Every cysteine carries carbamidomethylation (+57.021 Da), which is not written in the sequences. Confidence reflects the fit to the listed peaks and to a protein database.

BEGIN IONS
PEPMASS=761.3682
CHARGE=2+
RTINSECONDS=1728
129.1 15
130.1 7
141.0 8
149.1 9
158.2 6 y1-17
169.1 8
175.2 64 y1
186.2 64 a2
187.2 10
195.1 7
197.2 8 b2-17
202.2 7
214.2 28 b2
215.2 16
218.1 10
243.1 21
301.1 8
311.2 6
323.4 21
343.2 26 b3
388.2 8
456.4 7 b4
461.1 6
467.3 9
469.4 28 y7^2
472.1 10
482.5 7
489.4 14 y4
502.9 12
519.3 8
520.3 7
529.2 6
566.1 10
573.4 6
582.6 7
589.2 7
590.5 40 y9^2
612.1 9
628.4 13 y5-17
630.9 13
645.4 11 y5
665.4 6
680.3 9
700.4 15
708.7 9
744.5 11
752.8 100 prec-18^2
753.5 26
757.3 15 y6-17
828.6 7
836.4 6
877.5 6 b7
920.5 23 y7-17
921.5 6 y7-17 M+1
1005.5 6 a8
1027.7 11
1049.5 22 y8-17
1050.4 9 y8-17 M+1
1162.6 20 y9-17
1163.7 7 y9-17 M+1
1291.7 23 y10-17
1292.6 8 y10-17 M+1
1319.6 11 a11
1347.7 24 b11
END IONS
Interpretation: NVELEYERNAER
Certainty: secure
Alternatives: none close
Modified residues: none; Chemical formula: C63H100N20O24; Calculated monoisotopic mass: 1520.7219 Da; Intensity explained: 61%; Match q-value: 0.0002; Source protein: Aconitate hydratase A (acnA, A0QX20); Location: 148-159; Protein's organism: Mycolicibacterium smegmatis; Order not shown by the fragments: N1-V2, Y6-E7, N9-E11

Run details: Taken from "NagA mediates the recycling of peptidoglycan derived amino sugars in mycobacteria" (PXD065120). In terms of species, the sample is from Mycolicibacterium smegmatis. Recorded for this sample: material: whole cells; medium: Middlebrook 7H9; time: mid-exponential phase (OD600 0.8); genotype: wild type. Digest: trypsin. Spectra from Orbitrap Fusion. Low-resolution MS/MS; allow 0.5 m/z on fragment masses.